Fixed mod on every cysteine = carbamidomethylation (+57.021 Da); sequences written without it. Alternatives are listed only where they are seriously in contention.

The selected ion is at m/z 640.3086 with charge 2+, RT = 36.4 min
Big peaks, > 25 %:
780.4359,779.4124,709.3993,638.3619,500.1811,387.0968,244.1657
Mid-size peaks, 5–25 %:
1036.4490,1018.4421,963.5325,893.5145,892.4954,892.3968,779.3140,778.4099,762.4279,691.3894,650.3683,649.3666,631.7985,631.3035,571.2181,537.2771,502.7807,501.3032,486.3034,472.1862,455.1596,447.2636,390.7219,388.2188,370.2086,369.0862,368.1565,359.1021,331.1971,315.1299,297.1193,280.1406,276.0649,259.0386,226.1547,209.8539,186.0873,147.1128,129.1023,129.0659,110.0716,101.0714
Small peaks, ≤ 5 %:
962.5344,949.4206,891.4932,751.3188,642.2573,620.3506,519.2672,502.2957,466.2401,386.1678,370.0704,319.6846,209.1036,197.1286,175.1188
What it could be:
#1 CDQ[-17.0265]IAAHIGSPK	75%
Annotation: 387.10 b3, 780.44 y8, 709.40 y7, 244.17 y2, 638.36 y6, 500.18 b4, 276.06 b2, 893.51 y9, 388.22 y4, 472.19 a4, 501.30 y5, 571.22 b5, 779.31 b7, 390.72 y8(2+), 359.10 a3, 631.80 precursor-NH3(2+), 502.78 y10(2+), 370.21 y4-H2O, 331.20 y3, 762.43 y8-H2O, 129.10 y1-H2O, 369.09 b3-H2O, 1036.45 b10, 110.07 imm H, 226.15 y2-H2O, 447.26 y9(2+), 280.14 internal-AAH, 631.30 precursor-H2O(2+), 892.40 b8, 147.11 y1, 1018.44 b10-H2O, 691.39 y7-H2O, 949.42 b9, 642.26 b6, 319.68 y6(2+), 751.32 a7, 370.07 b3-NH3, 620.35 y6-H2O, 209.10 internal-AH

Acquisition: Origin (species): Synechocystis sp. PCC 6803 substr. GT-I. Proteins were proteolysed with trypsin. Run on Q Exactive HF, fragmented with HCD.